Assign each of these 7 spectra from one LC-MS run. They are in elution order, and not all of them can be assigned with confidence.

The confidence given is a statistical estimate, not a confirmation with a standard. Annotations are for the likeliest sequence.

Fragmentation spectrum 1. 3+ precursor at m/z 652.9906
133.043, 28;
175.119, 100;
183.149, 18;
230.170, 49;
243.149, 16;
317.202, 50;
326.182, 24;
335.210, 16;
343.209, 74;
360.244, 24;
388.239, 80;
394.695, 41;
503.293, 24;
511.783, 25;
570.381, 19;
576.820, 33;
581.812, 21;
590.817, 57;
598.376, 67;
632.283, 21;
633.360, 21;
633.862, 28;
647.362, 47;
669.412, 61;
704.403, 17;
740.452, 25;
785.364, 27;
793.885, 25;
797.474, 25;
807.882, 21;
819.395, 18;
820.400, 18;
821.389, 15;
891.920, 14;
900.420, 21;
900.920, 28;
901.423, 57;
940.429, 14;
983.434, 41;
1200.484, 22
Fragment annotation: 133.043 = imm C(cam), 175.119 = y1, 230.170 = tag ion, 317.202 = b1, 326.182 = y3-NH3, 343.209 = y3, 360.244 = a2, 388.239 = b2, 394.695 = y6 2+, 570.381 = a4, 598.376 = b4, 632.283 = y5, 669.412 = b5, 740.452 = b6, 785.364 = y14 2+, 797.474 = b7, 807.882 = b13 2+, 891.920 = b15 2+, 983.434 = y8-NH3, 1200.484 = y10-NH3
Leading candidate: (+229.16)-SAPLAAGC(+57.02)PDRC(+57.02)EPAR - 99%
Bonds covered: 10 of 15; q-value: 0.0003; Protein match: Serine protease HTRA1 (HTRA1, Q92743)

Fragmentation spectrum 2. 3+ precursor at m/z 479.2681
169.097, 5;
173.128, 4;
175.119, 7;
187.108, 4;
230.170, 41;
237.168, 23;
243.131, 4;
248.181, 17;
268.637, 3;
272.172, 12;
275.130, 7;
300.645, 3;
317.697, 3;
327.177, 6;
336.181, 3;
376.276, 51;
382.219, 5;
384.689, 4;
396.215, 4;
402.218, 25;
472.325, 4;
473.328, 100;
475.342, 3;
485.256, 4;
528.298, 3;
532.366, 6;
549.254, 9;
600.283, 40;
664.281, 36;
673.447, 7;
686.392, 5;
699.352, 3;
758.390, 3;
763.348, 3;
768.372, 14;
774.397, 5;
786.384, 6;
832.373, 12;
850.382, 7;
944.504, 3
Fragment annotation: 169.097 = internal VS-H2O, 187.108 = internal VS, 230.170 = tag ion, 237.168 = y2 2+, 376.276 = y1, 402.218 = b2, 473.328 = y2, 485.256 = b3-CH4SO, 549.254 = b3, 600.283 = b4-CH4SO, 664.281 = b4, 673.447 = y4, 699.352 = b5-CH4SO, 763.348 = b5, 786.384 = b6-CH4SO, 832.373 = b6-H2O, 850.382 = b6
Leading candidate: (+229.16)-GDM(+15.99)DVSLPK(+229.16) - 99%
Bonds covered: 7 of 8; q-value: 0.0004; Protein match: Neuroblast differentiation-associated protein AHNAK (AHNAK, Q09666)

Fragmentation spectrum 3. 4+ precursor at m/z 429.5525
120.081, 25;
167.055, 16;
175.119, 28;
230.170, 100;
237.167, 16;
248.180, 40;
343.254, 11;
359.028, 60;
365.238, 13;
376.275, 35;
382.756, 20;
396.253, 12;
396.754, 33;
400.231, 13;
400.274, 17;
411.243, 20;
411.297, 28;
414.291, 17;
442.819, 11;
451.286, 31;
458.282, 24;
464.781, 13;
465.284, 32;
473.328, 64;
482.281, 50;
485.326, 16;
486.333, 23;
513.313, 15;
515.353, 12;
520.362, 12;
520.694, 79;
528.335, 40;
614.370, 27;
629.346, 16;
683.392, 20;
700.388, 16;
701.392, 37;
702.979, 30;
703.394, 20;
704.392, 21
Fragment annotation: 230.170 = tag ion, 343.254 = b1, 376.275 = y1, 414.291 = b2
Leading candidate: (+229.16)-LARISLVK(+229.16)K(+229.16) - 55%

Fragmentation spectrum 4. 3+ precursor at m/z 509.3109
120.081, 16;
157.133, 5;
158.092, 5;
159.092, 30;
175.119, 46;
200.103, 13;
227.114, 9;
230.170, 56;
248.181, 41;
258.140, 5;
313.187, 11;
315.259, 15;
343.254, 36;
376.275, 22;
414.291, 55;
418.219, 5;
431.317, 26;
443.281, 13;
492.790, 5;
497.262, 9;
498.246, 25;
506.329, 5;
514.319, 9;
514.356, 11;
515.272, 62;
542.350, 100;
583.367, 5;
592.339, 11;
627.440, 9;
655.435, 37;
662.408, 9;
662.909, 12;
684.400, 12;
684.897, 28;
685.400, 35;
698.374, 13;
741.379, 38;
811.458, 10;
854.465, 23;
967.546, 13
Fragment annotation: 158.092 = y1-NH3, 159.092 = imm W, 175.119 = y1, 200.103 = internal AQ, 230.170 = tag ion, 258.140 = y4 2+, 313.187 = internal AQL, 315.259 = a1, 343.254 = b1, 414.291 = b2, 418.219 = y3, 492.790 = y8 2+, 497.262 = y4-H2O, 498.246 = y4-NH3, 506.329 = b7 2+, 514.356 = a3, 515.272 = y4, 542.350 = b3, 583.367 = b9 2+, 592.339 = y10 2+, 627.440 = a4, 655.435 = b4, 741.379 = y6-NH3, 854.465 = y7-NH3, 967.546 = y8-NH3
Leading candidate: (+229.16)-LAQLLSRPGWR - 99%
Bonds covered: 8 of 10; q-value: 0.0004; Protein match: Vacuolar protein sorting-associated protein 33A (VPS33A, Q96AX1)

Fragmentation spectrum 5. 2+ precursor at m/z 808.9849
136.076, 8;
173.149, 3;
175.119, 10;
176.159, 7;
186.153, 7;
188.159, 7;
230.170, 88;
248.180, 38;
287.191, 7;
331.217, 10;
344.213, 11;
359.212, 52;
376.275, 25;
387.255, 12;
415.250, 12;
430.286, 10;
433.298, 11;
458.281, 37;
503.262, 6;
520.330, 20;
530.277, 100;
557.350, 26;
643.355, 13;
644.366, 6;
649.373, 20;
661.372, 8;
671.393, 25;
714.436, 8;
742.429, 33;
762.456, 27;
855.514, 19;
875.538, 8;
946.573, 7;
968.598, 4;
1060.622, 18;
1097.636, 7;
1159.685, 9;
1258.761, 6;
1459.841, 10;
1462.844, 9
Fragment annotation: 230.170 = tag ion, 331.217 = a1, 359.212 = b1, 376.275 = y1, 430.286 = a2, 433.298 = y2, 458.281 = b2, 520.330 = y3, 557.350 = b3, 649.373 = y4, 671.393 = b4, 714.436 = a5, 742.429 = b5, 762.456 = y5, 855.514 = b6, 875.538 = y6, 946.573 = y7, 968.598 = b7, 1060.622 = y8, 1097.636 = b8, 1159.685 = y9, 1258.761 = y10
Leading candidate: (+229.16)-EVVNAIIESGK(+229.16) - 99%
Bonds covered: 10 of 10; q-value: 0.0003; Protein match: LanC-like protein 2 (LANCL2, Q9NS86)

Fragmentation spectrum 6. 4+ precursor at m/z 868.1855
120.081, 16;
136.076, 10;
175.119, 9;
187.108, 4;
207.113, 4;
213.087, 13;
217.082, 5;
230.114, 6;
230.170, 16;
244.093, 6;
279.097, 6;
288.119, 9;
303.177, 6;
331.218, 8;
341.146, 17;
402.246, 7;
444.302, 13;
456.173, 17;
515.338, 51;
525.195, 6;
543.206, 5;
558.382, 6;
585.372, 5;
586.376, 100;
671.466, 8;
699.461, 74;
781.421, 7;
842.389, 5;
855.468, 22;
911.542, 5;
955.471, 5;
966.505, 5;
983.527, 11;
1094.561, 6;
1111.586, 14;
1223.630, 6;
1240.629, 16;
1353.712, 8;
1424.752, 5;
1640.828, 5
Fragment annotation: 120.081 = imm F, 136.076 = imm Y, 175.119 = y1, 213.087 = internal PD, 217.082 = internal TD, 230.170 = tag ion, 244.093 = internal DQ, 279.097 = internal YD, 288.119 = internal TDA, 303.177 = y2, 331.218 = b1, 341.146 = internal PDQ, 402.246 = y3, 444.302 = b2, 456.173 = internal PDQD, 515.338 = b3, 543.206 = internal PDQDS, 558.382 = a4, 586.376 = b4, 671.466 = a5, 699.461 = b5, 855.468 = y8-CH4SO, 911.542 = b7, 983.527 = y9-CH4SO, 1111.586 = y10-CH4SO, 1240.629 = y11-CH4SO, 1353.712 = y12-CH4SO, 1424.752 = y13-CH4SO, 1640.828 = y15-CH4SO
Leading candidate: (+229.16)-TLAALPDQDSFYDVTDALEQQGM(+15.99)EALVQR - 85%
Bonds covered: 9 of 28; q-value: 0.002; Protein match: FH1/FH2 domain-containing protein 1 (FHOD1, Q9Y613)

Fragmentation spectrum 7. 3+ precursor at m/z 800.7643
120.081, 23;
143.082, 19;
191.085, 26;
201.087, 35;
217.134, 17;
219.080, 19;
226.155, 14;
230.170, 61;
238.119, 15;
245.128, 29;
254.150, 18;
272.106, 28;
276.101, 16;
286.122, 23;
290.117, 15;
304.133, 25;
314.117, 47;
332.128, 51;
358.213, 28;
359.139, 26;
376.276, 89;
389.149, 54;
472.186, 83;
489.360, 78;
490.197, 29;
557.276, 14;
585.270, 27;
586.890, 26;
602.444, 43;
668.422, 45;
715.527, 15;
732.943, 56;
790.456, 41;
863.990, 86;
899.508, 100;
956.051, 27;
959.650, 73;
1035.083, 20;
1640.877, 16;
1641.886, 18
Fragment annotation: 120.081 = imm F, 191.085 = internal SM-CO, 201.087 = b2, 217.134 = internal PF-CO, 219.080 = internal SM, 230.170 = tag ion, 245.128 = internal PF, 272.106 = internal MGT-H2O, 276.101 = internal SMG, 290.117 = internal MGT, 304.133 = a3, 314.117 = b3-H2O, 332.128 = b3, 358.213 = internal PFL, 376.276 = y1, 389.149 = b4, 472.186 = b5-H2O, 489.360 = y2, 490.197 = b5, 585.270 = b6-H2O, 586.890 = y8 2+, 602.444 = y3, 668.422 = y9 2+, 715.527 = y4, 732.943 = y10 2+, 790.456 = y11 2+, 863.990 = y12 2+, 899.508 = y13 2+, 956.051 = y14 2+, 959.650 = y6, 1035.083 = y16 2+
Leading candidate: (+42.01)-ASMGTLAFDEYGRPFLIIK(+229.16) - 99%
Bonds covered: 15 of 18; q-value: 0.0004; Protein match: T-complex protein 1 subunit epsilon (CCT5, P48643)

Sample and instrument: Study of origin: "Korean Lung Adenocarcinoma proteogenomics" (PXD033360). This one is from Homo sapiens. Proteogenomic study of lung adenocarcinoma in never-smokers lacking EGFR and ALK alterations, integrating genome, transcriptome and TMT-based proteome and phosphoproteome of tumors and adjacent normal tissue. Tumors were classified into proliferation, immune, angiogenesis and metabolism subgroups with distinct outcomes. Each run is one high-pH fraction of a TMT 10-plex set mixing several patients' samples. The digesting enzyme was trypsin. Spectra were recorded on Q Exactive using HCD fragmentation.